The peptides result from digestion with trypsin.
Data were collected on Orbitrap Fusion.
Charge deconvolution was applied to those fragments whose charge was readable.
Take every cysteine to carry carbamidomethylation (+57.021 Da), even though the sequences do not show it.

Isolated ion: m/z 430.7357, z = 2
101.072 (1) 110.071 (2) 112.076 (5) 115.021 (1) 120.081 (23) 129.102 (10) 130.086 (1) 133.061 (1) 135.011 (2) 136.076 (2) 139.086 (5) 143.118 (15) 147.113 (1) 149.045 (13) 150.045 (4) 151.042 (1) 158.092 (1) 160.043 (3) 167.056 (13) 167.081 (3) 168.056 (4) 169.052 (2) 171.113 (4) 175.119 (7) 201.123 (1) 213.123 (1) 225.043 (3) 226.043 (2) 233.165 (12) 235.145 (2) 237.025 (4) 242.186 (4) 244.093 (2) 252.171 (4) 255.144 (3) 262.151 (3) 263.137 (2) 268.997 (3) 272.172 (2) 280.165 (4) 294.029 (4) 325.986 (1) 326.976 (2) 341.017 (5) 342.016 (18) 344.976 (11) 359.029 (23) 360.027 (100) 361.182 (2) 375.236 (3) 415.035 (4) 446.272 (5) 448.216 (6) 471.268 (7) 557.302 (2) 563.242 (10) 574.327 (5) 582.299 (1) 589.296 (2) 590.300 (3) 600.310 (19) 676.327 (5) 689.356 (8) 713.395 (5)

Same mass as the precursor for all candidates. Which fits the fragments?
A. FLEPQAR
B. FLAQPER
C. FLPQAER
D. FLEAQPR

Final answer: D, FLEAQPR. Tally of matched b and y ions: 4 for A, 4 for B, 4 for C and 6 for D.

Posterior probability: 99%
Peak identities: [(175.119, "y(1)"), (272.172, "y(2)"), (471.268, "y(4)"), (600.310, "y(5)"), (713.395, "y(6)"), (589.296, "b(5)"), (158.092, "y(1)-NH3"), (255.144, "y(2)-NH3"), (582.299, "y(5)-H2O"), (233.165, "a(2)"), (101.072, "imm Q"), (120.081, "imm F")]